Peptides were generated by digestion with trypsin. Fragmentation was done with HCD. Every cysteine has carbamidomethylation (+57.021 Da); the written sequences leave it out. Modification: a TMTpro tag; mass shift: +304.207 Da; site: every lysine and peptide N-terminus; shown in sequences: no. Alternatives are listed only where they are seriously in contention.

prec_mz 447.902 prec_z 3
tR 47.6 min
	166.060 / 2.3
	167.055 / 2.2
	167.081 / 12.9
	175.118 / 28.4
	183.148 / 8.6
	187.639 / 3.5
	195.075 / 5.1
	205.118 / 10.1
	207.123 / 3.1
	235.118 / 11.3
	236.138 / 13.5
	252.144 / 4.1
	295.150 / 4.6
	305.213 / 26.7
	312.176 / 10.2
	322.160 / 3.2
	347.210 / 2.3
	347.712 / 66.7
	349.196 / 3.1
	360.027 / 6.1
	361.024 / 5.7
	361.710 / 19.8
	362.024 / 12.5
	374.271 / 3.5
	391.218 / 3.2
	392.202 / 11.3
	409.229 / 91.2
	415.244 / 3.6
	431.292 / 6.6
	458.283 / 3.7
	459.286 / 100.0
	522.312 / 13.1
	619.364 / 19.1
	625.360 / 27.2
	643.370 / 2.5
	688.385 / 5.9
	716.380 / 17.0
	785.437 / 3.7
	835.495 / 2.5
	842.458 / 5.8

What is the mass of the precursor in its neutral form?
Taking the proton mass 1.00728 off the m/z and then multiplying by 3 gives 1340.684 Da.

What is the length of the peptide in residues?
The peptide has 9 residues.

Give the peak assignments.
175.118 is y1 +R, 312.176 is y2 +H, 409.229 is y3 +P, 205.118 is y3++, 522.312 is y4 +L, 619.364 is y5 +P, 459.286 is b2 +PG, 295.150 is y2-NH3, 391.218 is y3-H2O, 392.202 is y3-NH3, 688.385 is y6-H3PO4, 785.437 is y7-H3PO4, 842.458 is y8-H3PO4, 625.360 is b4-H3PO4, 835.495 is b6-H3PO4, 374.271 is a1, 431.292 is a2, 415.244 is precursor-H3PO4+++, 207.123 is int PH-CO, 235.118 is int PH, 305.213 is cleaved tag

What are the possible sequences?
PGPS[+79.9663]PLPHR
Probability correct: 0.99